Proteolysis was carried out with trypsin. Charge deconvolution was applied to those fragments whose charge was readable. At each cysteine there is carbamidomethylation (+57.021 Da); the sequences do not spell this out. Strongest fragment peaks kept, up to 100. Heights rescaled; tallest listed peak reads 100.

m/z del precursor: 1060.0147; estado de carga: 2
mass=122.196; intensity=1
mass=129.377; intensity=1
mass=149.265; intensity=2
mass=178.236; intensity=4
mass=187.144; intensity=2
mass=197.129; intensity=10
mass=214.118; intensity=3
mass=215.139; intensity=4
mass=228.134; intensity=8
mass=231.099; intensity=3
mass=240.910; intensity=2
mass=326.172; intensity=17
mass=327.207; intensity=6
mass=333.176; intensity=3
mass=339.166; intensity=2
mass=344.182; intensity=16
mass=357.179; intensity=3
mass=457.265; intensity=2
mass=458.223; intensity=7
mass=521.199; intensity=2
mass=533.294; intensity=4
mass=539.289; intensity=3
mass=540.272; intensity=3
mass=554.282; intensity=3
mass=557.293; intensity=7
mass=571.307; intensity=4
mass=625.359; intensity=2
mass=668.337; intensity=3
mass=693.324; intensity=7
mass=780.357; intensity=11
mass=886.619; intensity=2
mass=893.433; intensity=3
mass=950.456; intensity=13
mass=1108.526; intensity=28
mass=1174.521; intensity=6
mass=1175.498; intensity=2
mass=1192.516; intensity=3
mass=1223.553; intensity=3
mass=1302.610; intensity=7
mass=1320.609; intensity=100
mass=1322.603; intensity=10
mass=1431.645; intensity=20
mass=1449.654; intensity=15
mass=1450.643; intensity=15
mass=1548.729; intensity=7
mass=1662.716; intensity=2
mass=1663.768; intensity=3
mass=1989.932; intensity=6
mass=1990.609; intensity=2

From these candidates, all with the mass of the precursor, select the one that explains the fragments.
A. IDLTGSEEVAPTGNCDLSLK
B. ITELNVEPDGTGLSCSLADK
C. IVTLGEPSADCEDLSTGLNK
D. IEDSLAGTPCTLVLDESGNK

B fits best.

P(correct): 99%
Ion assignments: 187.144 -> a2+ | 197.129 -> b2-H2O+ | 214.118 -> internal NV | 215.139 -> b2+ | 228.134 -> internal LN | 231.099 -> internal TE | 326.172 -> b3-H2O+ | 333.176 -> y3+ | 339.166 -> internal ELN-H2O | 344.182 -> b3+ | 357.179 -> internal ELN | 457.265 -> b4+ | 458.223 -> internal TELN | 533.294 -> y5+ | 554.282 -> b5-NH3+ | 571.307 -> b5+ | 693.324 -> y6+ | 780.357 -> y7+ | 893.433 -> y8+ | 950.456 -> y9+ | 1108.526 -> y11+ | 1223.553 -> y12+ | 1302.610 -> y13-H2O+ | 1320.609 -> y13+ | 1431.645 -> y14-H2O+ | 1449.654 -> y14+ | 1548.729 -> y15+